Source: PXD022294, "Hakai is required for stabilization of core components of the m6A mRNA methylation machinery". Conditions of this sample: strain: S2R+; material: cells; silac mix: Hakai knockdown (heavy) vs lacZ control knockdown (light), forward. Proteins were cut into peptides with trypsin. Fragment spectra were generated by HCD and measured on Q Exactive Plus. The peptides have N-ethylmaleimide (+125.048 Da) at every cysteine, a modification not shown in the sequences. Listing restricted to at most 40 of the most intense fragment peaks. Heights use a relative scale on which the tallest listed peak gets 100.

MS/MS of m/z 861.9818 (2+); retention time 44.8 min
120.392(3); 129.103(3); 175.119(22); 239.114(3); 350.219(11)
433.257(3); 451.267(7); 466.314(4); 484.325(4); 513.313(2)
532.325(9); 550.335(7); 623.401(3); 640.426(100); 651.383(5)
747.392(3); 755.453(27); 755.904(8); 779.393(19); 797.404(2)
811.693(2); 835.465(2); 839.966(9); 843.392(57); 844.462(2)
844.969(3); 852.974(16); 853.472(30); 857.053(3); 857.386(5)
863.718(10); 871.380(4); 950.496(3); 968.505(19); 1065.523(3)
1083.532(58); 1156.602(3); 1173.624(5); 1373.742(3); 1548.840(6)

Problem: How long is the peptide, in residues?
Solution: Residue count: 15.

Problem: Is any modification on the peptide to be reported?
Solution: None to report.

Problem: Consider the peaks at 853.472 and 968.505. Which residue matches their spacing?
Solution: gap=115.033; residue=aspartate (D); residue mass=115.027

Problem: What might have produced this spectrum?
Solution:
* IVHTVTTTDDPVIRR (very high)

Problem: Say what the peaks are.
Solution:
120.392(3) n/a; 129.103(3) n/a; 175.119(22) y1; 239.114(3) int(HT); 350.219(11) b3
433.257(3) b4-18; 451.267(7) b4; 466.314(4) int(PVIR); 484.325(4) n/a; 513.313(2) n/a
532.325(9) b5-18; 550.335(7) b5; 623.401(3) y5-17; 640.426(100) y5; 651.383(5) b6
747.392(3) y13-17^2; 755.453(27) y6; 755.904(8) y13^2; 779.393(19) n/a; 797.404(2) n/a
811.693(2) n/a; 835.465(2) b8-18; 839.966(9) n/a; 843.392(57) n/a; 844.462(2) n/a
844.969(3) n/a; 852.974(16) p-18^2; 853.472(30) b8; 857.053(3) n/a; 857.386(5) n/a
863.718(10) n/a; 871.380(4) n/a; 950.496(3) b9-18; 968.505(19) b9; 1065.523(3) b10-18
1083.532(58) b10; 1156.602(3) y10-17; 1173.624(5) y10; 1373.742(3) y12; 1548.840(6) b14

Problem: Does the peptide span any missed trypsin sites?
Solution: 1 in total, after R14.

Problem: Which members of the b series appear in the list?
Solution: b3, b4, b5, b6, b8, b9, b10 and b14.

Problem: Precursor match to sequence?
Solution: theoretical_mz=861.9785; error=+3.8 ppm.

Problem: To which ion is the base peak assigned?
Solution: The peak at m/z 640.426 is y5: the last 5 residues (PVIRR), charge 1+.